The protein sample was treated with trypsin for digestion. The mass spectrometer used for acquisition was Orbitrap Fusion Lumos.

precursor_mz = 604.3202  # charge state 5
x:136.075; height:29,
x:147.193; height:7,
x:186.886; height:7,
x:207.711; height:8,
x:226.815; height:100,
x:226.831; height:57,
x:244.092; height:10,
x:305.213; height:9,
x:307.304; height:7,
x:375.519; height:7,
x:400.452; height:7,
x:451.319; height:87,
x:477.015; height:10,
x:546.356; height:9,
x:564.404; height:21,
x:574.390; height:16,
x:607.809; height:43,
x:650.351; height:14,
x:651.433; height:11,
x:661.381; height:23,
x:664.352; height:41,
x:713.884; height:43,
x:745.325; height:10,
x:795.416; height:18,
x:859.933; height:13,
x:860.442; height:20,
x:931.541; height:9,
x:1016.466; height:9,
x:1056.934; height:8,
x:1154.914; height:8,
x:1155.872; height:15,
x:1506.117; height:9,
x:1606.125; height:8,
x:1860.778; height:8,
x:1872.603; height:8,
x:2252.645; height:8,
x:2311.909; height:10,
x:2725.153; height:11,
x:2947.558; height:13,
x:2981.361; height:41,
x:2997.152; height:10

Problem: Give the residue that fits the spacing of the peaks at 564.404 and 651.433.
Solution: With a residue mass of 87.032, serine (S) matches the gap of 87.029.

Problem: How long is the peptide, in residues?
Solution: Length: 21 residues.

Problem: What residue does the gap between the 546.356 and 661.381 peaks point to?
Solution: The separation is 115.025, consistent with aspartate (D) at residue mass 115.027.

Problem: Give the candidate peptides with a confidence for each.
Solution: (+304.21)-LQDPFGHDLVYELEGGEYSLK(+304.21)
ID confidence: near certain, 99%

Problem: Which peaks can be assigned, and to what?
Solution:
mz,ion
136.075,immonium Y
244.092,int(QD)
305.213,cleaved tag
451.319,y1
546.356,b2
564.404,y2
607.809,b8^2
650.351,y9^2
651.433,y3
661.381,b3
664.352,b9^2
713.884,b10^2
795.416,b11^2
859.933,b12^2
860.442,b12^2 13C

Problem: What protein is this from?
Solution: Type II secretion system core protein G (Bd1591, Q6MMN5), residues 93 to 113.

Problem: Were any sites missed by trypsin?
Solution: No missed sites.